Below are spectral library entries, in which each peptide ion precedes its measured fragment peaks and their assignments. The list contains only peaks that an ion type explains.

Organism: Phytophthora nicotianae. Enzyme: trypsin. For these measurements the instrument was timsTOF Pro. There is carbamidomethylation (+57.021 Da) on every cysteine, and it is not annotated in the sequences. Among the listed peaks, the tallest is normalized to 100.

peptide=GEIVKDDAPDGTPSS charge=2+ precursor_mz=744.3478
m=272.129;h=2 y3-H2O, m=290.137;h=28 y3, m=391.188;h=4 y4, m=399.226;h=3 b4, m=448.209;h=2 y5, m=642.339;h=3 b6, m=660.288;h=37 y7, m=691.829;h=4 b14 2+, m=731.317;h=4 y8, m=757.370;h=6 b7,
m=828.415;h=45 b8, m=1040.494;h=4 b10, m=1089.470;h=9 y11, m=1097.523;h=2 b11, m=1170.570;h=3 a12, m=1180.542;h=15 b12-H2O, m=1188.517;h=7 y12, m=1198.569;h=100 b12, m=1277.610;h=3 b13-H2O, m=1301.636;h=4 y13,
m=1364.657;h=4 b14-H2O
Confidence: 99%